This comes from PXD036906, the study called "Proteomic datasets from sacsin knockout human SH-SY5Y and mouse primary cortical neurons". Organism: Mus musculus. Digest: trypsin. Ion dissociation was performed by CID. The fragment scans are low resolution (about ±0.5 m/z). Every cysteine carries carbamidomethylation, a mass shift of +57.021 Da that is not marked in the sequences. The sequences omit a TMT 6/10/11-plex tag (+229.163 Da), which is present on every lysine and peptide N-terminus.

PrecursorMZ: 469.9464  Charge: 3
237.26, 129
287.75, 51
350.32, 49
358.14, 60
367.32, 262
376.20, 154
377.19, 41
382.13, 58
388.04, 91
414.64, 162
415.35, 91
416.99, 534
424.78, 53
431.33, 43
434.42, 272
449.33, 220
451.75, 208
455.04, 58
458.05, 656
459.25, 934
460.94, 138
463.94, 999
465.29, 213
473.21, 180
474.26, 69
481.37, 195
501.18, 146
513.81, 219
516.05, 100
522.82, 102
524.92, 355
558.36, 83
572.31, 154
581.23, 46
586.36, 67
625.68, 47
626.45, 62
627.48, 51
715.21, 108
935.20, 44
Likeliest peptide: ENIFTTPK [probable, 85%]
Molecular formula: C59[13C]8H108N12[15N]2O18; Calculated monoisotopic mass: 1406.8175 Da; Matched intensity: 43%; Cleavages seen: 5 of 7; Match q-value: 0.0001; Protein match: Alpha-N-acetylneuraminate alpha-2,8-sialyltransferase ST8SIA3 (St8sia3, Q64689); Residues: 36-43; Organism: Mus musculus; Neutral mass: 1406.817 Da
Annotation:
- y2++ or b2++, 237.26
- y3++, 287.75
- b4++, 367.32
- y1, 376.20
- y1 isotope, 377.19
- b6-H2O++ or y6-H2O++, 459.25
- prec-H2O+++, 463.94
- y2 or b2, 473.21
- y7++, 524.92
- a3, 558.36
- b3, 586.36